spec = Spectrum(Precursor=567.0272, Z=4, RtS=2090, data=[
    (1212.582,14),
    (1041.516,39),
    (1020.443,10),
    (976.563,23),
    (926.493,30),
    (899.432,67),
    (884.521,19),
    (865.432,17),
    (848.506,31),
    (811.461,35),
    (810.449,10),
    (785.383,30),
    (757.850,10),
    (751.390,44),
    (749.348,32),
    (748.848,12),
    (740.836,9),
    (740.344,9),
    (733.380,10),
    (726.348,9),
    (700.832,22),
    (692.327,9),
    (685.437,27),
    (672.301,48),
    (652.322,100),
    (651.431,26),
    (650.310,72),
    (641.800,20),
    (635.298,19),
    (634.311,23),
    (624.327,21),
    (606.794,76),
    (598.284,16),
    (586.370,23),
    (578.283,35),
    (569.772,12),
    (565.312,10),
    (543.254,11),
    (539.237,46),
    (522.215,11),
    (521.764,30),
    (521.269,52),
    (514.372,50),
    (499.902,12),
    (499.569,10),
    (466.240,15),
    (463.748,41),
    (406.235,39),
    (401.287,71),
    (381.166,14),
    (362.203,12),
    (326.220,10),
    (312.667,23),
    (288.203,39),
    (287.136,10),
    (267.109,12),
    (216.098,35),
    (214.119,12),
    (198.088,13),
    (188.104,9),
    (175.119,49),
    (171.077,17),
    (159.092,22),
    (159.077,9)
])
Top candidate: WGHSAIVNTSGNN(+0.98)DC(+57.02)HIILR, probability 98%
Modified residues: deamidation on N13 and carbamidomethylation on C15; Elemental formula: C96H149N31O31S; Precursor error: +1.8 ppm; Explained intensity: 67%; Backbone bonds with an ion: 16 of 19; Precursor neutral mass: 2264.080 Da; Stretches of unproven order: W1-H3, S4-A5
Peak identities: 175.12 [y(1) +R]; 288.20 [y(2) +L]; 401.29 [y(3) +I]; 514.37 [y(4) +I]; 651.43 [y(5) +H]; 326.22 [y(5)²⁺]; 811.46 [y(6) +C(+57.02)]; 406.24 [y(6)²⁺]; 926.49 [y(7) +D]; 463.75 [y(7)²⁺]; 1041.52 [y(8) +N(+0.98)]; 578.28 [y(9)²⁺ +N]; 1212.58 [y(10) +G]; 606.79 [y(10)²⁺]; 650.31 [y(11)²⁺ +S]; 700.83 [y(12)²⁺ +T]; 757.85 [y(13)²⁺ +N]; 381.17 [b(3) +WGH]; 539.24 [b(5) +SA]; 652.32 [b(6) +I]; 751.39 [b(7) +V]; 865.43 [b(8) +N]; 569.77 [y(9)-NH3²⁺]; 598.28 [y(10)-NH3²⁺]; 641.80 [y(11)-NH3²⁺]; 692.33 [y(12)-NH3²⁺]; 748.85 [y(13)-H2O²⁺]; 749.35 [y(13)-NH3²⁺]; 634.31 [b(6)-H2O]; 733.38 [b(7)-H2O]; 624.33 [a(6)]; 159.08 [internal SA]; 188.10 [internal NT-CO]; 198.09 [internal NT-H2O]; 214.12 [internal VN]; 216.10 [internal NT]; 159.09 [imm W]

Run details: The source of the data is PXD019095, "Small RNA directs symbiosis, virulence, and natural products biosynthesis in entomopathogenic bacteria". Sampled organism(s): Photorhabdus laumondii. The study examines how the Hfq-dependent small RNA ArcZ controls specialized metabolite production in entomopathogenic bacteria by base-pairing with the mRNA of the repressor HexA. Label-free proteomics of bacterial cell pellets was used alongside transcriptomics to describe the regulon. Peptides were generated by digestion with trypsin. For these measurements the instrument was Q Exactive.